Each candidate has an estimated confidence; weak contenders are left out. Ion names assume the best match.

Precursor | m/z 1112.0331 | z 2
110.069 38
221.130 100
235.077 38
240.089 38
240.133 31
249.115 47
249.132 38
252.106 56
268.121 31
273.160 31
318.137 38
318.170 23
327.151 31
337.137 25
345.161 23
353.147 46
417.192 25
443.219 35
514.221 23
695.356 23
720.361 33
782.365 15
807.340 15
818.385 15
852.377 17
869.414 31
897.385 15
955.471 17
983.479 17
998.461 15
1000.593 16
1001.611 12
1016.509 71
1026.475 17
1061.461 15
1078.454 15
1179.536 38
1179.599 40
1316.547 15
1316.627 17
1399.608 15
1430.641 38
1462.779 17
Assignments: 695.356 (y6); 782.365 (y7); 869.414 (y8); 1016.509 (y9); 1179.536 (y10); 1316.627 (y11); 1430.641 (y12); 1061.461 (y19++); 249.115 (b2); 852.377 (y8-NH3); 998.461 (y9-H2O); 807.340 (y14-NH3++); 1026.475 (b10-H2O); 221.130 (a2); 110.069 (immonium H)
Proposed peptide: TFVASSVTNHYFSSASQSFR
Estimated confidence: 0.90
Modifications: none
Calculated monoisotopic mass: 2222.0392 Da
Mass error: +5.6 ppm
Matched intensity: 40%
From protein: HomB (homB, B6RSE8)
Residues: 479-498

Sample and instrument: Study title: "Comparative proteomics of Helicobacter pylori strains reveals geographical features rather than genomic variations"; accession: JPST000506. Recorded for this sample: organism: Helicobacter pylori. The protein sample was treated with trypsin for digestion.